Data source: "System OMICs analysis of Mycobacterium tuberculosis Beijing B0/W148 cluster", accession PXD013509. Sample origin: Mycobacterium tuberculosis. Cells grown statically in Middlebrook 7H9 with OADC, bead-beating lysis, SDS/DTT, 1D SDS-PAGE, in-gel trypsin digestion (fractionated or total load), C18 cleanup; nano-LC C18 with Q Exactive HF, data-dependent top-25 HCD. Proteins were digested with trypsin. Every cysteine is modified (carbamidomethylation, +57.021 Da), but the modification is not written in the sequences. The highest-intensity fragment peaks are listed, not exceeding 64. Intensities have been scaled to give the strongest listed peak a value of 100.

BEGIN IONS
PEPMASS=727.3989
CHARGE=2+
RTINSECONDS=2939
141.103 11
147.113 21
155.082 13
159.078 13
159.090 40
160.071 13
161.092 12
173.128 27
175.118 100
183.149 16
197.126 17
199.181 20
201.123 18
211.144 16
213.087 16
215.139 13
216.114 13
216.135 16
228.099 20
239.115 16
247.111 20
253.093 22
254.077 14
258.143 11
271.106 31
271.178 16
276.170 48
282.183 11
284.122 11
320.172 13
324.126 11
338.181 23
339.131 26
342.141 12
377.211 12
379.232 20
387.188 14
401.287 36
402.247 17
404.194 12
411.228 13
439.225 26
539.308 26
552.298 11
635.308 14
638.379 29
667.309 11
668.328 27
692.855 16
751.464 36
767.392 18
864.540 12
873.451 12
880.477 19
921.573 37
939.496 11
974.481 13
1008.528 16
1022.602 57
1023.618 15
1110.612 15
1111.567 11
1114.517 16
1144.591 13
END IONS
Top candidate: STGWTGLIVHGAVR
Reliability: 0.99
Chemical formula: C65H104N20O18; Species: Mycobacterium tuberculosis; Measured neutral mass: 1452.783 Da; Residues the ladder does not order: S1-W4, G11-V13
Annotated peaks:
mz,ion
175.118,y1
1022.602,y10
159.090,imm. W
921.573,y9
751.464,y7
638.379,y6
539.308,y5
228.099,b3-H2O
402.247,y4
864.540,y8
161.092,a2